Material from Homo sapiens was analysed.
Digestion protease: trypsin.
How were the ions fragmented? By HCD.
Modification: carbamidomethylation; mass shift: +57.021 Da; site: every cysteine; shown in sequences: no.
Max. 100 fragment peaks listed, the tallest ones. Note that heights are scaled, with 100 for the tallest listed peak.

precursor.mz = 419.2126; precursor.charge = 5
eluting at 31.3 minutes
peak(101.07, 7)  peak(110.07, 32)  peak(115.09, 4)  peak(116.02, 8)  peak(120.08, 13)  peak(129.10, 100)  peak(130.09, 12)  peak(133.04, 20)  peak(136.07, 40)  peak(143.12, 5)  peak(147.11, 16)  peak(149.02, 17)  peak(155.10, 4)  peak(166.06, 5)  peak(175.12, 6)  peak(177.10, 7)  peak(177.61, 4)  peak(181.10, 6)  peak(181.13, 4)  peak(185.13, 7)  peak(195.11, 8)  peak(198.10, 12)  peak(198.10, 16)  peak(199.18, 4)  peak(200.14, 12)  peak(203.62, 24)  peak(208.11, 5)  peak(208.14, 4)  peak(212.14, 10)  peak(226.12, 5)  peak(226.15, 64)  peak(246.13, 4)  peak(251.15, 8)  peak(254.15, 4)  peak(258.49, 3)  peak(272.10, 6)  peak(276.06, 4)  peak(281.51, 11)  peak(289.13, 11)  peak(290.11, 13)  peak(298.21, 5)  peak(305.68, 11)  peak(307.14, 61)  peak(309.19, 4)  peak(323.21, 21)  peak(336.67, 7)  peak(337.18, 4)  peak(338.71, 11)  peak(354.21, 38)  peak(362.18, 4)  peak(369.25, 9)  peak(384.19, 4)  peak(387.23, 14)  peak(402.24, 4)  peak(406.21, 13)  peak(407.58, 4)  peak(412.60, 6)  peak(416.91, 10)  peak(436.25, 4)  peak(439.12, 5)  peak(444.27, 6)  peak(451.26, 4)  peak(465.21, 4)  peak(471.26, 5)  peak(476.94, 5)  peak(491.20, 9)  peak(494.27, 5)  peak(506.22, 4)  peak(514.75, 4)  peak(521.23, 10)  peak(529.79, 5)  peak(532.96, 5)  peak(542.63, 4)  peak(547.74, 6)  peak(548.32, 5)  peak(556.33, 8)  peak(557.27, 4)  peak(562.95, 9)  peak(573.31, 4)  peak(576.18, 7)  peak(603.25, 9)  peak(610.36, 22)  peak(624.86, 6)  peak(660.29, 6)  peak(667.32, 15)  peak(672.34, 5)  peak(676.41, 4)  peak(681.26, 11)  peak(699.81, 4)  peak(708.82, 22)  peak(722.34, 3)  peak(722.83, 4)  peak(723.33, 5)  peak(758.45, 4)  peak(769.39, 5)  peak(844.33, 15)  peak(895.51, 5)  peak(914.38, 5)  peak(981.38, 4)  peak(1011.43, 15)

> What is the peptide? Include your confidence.
PKQPPKPPQIHYCDVCK
Confidence: 99%

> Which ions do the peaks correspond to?
- 101.07: Imm-Q
- 110.07: Imm-H
- 129.10: y1-H2O
- 130.09: y1-NH3
- 133.04: Imm-C(cam)
- 136.07: Imm-Y
- 147.11: y1
- 177.61: b3^2
- 195.11: internal-PP
- 208.14: b2-H2O
- 226.12: internal-QP
- 226.15: b2
- 251.15: internal-IH
- 258.49: b7^3
- 276.06: internal-CD
- 289.13: y2-H2O
- 290.11: y2-NH3
- 307.14: y2
- 323.21: internal-PPK
- 337.18: b3-NH3
- 338.71: b6^2
- 354.21: b3
- 387.23: b7^2
- 406.21: y3
- 416.91: b11^3
- 436.25: internal-PPQI
- 439.12: internal-YCD
- 451.26: b4
- 471.26: b12^3
- 491.20: y7^2
- 521.23: y4
- 547.74: y8^2
- 548.32: b5
- 556.33: b10^2
- 562.95: b14^3
- 573.31: internal-PPQIH
- 576.18: internal-HYCD
- 603.25: y9-NH3^2
- 624.86: b11^2
- 660.29: y10^2
- 676.41: b6
- 681.26: y5
- 699.81: y11-H2O^2
- 708.82: y11^2
- 844.33: y6
- 981.38: y7

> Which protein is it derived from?
Zinc finger RNA-binding protein (ZFR, Q96KR1), residues 321 to 337.

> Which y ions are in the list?
y1, y2, y3, y4, y5, y6, y7, y8, y10 and y11.